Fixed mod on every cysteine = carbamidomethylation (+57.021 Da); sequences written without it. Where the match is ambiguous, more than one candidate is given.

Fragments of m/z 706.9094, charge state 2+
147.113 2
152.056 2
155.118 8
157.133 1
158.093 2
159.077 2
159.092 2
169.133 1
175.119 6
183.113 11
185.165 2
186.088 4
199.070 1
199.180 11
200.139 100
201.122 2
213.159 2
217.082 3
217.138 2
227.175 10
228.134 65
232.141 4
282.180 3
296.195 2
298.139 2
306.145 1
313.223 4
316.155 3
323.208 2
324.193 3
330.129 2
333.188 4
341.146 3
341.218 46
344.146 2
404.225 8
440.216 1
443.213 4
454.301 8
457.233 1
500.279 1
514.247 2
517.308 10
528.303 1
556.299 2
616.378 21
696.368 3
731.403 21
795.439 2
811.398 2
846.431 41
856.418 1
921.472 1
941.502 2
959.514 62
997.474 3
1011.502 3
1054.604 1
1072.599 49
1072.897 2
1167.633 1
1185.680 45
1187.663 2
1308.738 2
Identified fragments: 158.093 is y1-NH3+; 159.077 is internal TG; 175.119 is y1+; 185.165 is internal VL-CO; 199.180 is internal IL-CO; 200.139 is a2+; 213.159 is internal VL; 227.175 is internal IL; 228.134 is b2+; 232.141 is y2+; 313.223 is a3+; 323.208 is b3-H2O+; 324.193 is b3-NH3+; 330.129 is internal DDV; 333.188 is y3+; 341.218 is b3+; 344.146 is internal IDD; 404.225 is y4+; 443.213 is internal IDDV; 454.301 is b4+; 500.279 is y5-NH3+; 517.308 is y5+; 616.378 is y6+; 731.403 is y7+; 846.431 is y8+; 941.502 is y9-H2O+; 959.514 is y9+; 1072.599 is y10+; 1185.680 is y11+
Peptide: NILLIDDVLATGR, almost certain
PTMs: none
Precursor error: +0.5 ppm
Share of listed intensity explained: 87%
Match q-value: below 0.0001
Protein: Bifunctional protein: pyrimidine operon regulatory protein/uracil phosphoribosyltransferase (UPRTase) (pyrR, Q1LJR2)
Protein positions: 91-103
Neutral mass: 1411.804 Da
Order not fixed by the main ion series: N1-I2

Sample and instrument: Sample source (organism): Cupriavidus metallidurans CH34. Conditions of this sample: medium: Tris-buffered mineral salt medium with sodium gluconate. Digestion was done with trypsin. Precursors were fragmented using HCD; instrument: Orbitrap Exploris 480.